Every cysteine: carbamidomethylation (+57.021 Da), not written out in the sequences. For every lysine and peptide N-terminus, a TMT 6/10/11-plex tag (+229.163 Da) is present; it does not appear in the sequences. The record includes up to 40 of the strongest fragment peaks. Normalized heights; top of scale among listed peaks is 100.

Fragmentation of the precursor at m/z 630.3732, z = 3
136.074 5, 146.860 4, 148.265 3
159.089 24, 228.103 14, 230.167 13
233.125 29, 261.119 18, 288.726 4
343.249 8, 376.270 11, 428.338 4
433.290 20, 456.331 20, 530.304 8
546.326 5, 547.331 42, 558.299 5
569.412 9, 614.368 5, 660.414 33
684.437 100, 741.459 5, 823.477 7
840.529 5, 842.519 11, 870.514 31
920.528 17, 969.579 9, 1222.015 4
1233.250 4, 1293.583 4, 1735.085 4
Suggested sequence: LILDWVPYINGK
Confidence in the match: firm
Molecular formula: C86[13C]8H147N17[15N]2O21 | Intensity explained: 86% | Bond coverage: 11 of 11 | Source protein: Cytochrome b-c1 complex subunit 10 (Uqcr11, Q9CPX8) | Location: 40-51 | Species: Mus musculus | Observed mass: 1888.098 Da | Residues whose order the peaks leave open: none
Ions assigned: 136.074 = immonium Y; 159.089 = immonium W; 230.167 = cleaved tag; 233.125 = int(PY-CO); 261.119 = int(PY); 343.249 = b1; 376.270 = y1; 428.338 = a2; 433.290 = y2; 456.331 = b2; 530.304 = y3-NH3; 547.331 = y3; 569.412 = b3; 660.414 = y4; 684.437 = b4; 823.477 = y5; 842.519 = a5; 870.514 = b5; 920.528 = y6; 969.579 = b6

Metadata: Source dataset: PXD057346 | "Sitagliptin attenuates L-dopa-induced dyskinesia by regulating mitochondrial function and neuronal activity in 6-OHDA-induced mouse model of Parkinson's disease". In terms of species, the sample is from Mus musculus. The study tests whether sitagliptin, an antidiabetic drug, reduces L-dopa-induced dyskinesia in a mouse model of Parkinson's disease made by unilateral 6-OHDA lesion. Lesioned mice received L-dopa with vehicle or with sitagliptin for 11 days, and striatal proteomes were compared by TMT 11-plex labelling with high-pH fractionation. Sample conditions: run type: fraction series; material: striatum; mixed conditions: vehicle + L-dopa and sitagliptin + L-dopa; fraction: fraction 11. The proteins were cleaved with trypsin. Fragment spectra were generated by HCD and measured on Orbitrap Exploris 240.